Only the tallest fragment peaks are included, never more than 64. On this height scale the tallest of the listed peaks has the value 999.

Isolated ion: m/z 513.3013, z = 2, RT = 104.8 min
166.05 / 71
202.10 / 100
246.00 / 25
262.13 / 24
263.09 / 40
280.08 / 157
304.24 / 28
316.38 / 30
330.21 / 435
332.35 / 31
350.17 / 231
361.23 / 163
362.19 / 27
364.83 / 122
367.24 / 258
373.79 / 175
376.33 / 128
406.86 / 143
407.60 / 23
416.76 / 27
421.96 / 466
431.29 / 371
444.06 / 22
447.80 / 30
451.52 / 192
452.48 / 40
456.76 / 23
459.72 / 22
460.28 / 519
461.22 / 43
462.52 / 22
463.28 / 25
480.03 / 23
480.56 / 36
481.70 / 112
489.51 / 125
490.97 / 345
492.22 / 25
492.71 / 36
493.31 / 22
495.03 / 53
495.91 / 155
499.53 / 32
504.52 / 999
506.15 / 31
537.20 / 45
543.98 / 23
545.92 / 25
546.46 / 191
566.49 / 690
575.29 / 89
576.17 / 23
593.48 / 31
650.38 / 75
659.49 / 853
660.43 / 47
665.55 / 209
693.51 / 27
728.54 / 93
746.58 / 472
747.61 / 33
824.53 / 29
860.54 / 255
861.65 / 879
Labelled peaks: 166.05 = y1; 280.08 = y2; 367.24 = y3; 650.38 = y6; 376.33 = b1; 489.51 = b2; 546.46 = b3; 659.49 = b4; 746.58 = b5; 860.54 = b6; 262.13 = y2-H2O; 263.09 = y2-NH3; 350.17 = y3-NH3; 463.28 = y4-NH3; 728.54 = b5-H2O; 504.52 = precursor-H2O++; 660.43 = b4 M+1; 747.61 = b5 M+1
Candidates, best first: {"(tmtpro)-ALGLSNF": "95%"}
PTMs: a TMTpro tag on the N-terminus; Calculated monoisotopic mass: 1024.5878 Da; Precursor error: +0.3 ppm; Bond coverage: 6 of 6; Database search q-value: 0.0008; Residues whose order the peaks leave open: none

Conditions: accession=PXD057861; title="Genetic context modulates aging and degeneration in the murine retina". Organism: Mus musculus. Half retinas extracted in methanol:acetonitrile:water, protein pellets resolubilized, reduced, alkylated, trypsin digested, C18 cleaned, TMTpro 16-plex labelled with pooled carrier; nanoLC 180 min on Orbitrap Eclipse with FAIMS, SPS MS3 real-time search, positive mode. Sample details: material: retina; mixed conditions: nine mouse strains at 4, 12 and 18 months, both sexes, plus pooled carrier channel. Enzyme: trypsin. Fragmentation: CID; instrument: Orbitrap Eclipse. Fragment masses are of low resolution, good to about 0.5 m/z.